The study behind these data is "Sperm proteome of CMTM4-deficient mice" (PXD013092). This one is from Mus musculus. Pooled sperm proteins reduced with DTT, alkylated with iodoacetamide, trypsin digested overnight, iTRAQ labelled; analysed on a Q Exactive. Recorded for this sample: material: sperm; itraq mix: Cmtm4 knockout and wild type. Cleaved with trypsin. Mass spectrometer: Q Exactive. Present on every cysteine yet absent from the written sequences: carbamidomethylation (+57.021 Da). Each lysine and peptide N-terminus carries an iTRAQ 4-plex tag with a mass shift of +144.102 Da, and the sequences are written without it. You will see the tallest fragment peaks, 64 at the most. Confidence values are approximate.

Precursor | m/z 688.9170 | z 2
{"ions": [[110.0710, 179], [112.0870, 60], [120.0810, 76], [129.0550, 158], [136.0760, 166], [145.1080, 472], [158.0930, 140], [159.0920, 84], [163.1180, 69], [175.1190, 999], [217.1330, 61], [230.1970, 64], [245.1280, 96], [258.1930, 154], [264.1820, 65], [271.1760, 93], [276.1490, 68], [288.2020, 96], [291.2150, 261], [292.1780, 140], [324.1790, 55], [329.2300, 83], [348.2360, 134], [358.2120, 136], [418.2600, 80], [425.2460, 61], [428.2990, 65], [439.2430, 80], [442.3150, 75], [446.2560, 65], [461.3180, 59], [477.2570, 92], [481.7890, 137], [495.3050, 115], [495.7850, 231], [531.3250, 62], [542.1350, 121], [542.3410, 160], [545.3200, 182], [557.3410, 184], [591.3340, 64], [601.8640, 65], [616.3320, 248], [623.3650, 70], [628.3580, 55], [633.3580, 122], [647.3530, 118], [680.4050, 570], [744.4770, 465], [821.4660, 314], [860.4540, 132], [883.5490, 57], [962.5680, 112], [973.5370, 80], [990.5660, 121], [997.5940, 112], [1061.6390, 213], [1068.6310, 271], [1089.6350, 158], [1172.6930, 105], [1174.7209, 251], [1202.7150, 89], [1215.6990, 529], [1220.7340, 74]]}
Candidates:
- FANRPFLVLR (0.99)
Modifications: only the fixed ones
Monoisotopic mass: 1375.8210 Da
Precursor mass error: -1.1 ppm
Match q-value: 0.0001
Protein's organism: Mus musculus
Measured neutral mass: 1375.819 Da
Order not shown by the fragments: A2-N3, P5-F6
Peaks accounted for:
m/z 175.1190: y(1)
m/z 288.2020: y(2)
m/z 744.4770: y(6)
m/z 292.1780: b(1)
m/z 477.2570: b(3)
m/z 633.3580: b(4)
m/z 439.2430: b(6)++
m/z 990.5660: b(7)
m/z 495.7850: b(7)++
m/z 1089.6350: b(8)
m/z 545.3200: b(8)++
m/z 1202.7150: b(9)
m/z 601.8640: b(9)++
m/z 158.0930: y(1)-NH3
m/z 271.1760: y(2)-NH3
m/z 883.5490: y(7)-NH3
m/z 997.5940: y(8)-NH3
m/z 1068.6310: y(9)-NH3
m/z 616.3320: b(4)-NH3
m/z 860.4540: b(6)-NH3
m/z 973.5370: b(7)-NH3
m/z 264.1820: a(1)
m/z 962.5680: a(7)
m/z 1061.6390: a(8)
m/z 1174.7209: a(9)
m/z 680.4050: parent-NH3++
m/z 217.1330: PF-CO internal
m/z 245.1280: PF internal
m/z 358.2120: PFL internal
m/z 112.0870: immonium R-NH3
m/z 120.0810: immonium F
m/z 145.1080: cleaved tag